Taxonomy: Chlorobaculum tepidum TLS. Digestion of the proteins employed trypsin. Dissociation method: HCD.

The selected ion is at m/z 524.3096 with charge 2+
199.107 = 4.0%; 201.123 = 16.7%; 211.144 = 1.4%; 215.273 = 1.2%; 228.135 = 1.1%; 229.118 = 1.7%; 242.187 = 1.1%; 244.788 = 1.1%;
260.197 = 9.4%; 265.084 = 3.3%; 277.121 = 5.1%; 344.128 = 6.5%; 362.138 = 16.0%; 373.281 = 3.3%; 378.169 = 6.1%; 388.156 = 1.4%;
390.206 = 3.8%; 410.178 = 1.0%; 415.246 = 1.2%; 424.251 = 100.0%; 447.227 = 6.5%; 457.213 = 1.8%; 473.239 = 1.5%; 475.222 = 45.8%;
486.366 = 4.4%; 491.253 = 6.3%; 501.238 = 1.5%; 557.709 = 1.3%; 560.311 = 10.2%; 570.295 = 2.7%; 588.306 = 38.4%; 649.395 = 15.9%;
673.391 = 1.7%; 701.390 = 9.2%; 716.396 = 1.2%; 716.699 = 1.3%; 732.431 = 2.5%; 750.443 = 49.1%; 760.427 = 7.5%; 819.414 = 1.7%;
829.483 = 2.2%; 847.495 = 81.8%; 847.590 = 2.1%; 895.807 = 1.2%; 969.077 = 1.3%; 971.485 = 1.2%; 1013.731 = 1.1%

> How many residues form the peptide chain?
9 residues.

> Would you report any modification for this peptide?
Yes, it has dioxidation on M5.

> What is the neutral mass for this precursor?
Neutral mass: 1046.605 Da; formula: (m/z − 1.00728) × 2.

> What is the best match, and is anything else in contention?
- SIPTM(diox)LIIK 90%

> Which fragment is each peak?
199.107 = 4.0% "internal PT"; 201.123 = 16.7% "b2"; 211.144 = 1.4% "internal IP"; 215.273 = 1.2% "unknown"; 228.135 = 1.1% "unknown"; 229.118 = 1.7% "unknown"; 242.187 = 1.1% "y2-H2O"; 244.788 = 1.1% "unknown";
260.197 = 9.4% "y2"; 265.084 = 3.3% "internal TM(diox)"; 277.121 = 5.1% "internal M(diox)L"; 344.128 = 6.5% "internal PTM(diox)-H2O"; 362.138 = 16.0% "internal PTM(diox)"; 373.281 = 3.3% "y3"; 378.169 = 6.1% "internal TM(diox)L"; 388.156 = 1.4% "unknown";
390.206 = 3.8% "internal M(diox)LI"; 410.178 = 1.0% "unknown"; 415.246 = 1.2% "y7-H2O 2+"; 424.251 = 100.0% "y7 2+"; 447.227 = 6.5% "unknown"; 457.213 = 1.8% "unknown"; 473.239 = 1.5% "unknown"; 475.222 = 45.8% "internal IPTM(diox)";
486.366 = 4.4% "y4"; 491.253 = 6.3% "internal TM(diox)LI"; 501.238 = 1.5% "unknown"; 557.709 = 1.3% "unknown"; 560.311 = 10.2% "unknown"; 570.295 = 2.7% "unknown"; 588.306 = 38.4% "internal PTM(diox)LI"; 649.395 = 15.9% "y5";
673.391 = 1.7% "unknown"; 701.390 = 9.2% "internal PTM(diox)LII"; 716.396 = 1.2% "unknown"; 716.699 = 1.3% "unknown"; 732.431 = 2.5% "y6-H2O"; 750.443 = 49.1% "y6"; 760.427 = 7.5% "unknown"; 819.414 = 1.7% "unknown";
829.483 = 2.2% "y7-H2O"; 847.495 = 81.8% "y7"; 847.590 = 2.1% "unknown"; 895.807 = 1.2% "unknown"; 969.077 = 1.3% "unknown"; 971.485 = 1.2% "unknown"; 1013.731 = 1.1% "unknown"

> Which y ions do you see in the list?
y2, y3, y4, y5, y6 and y7.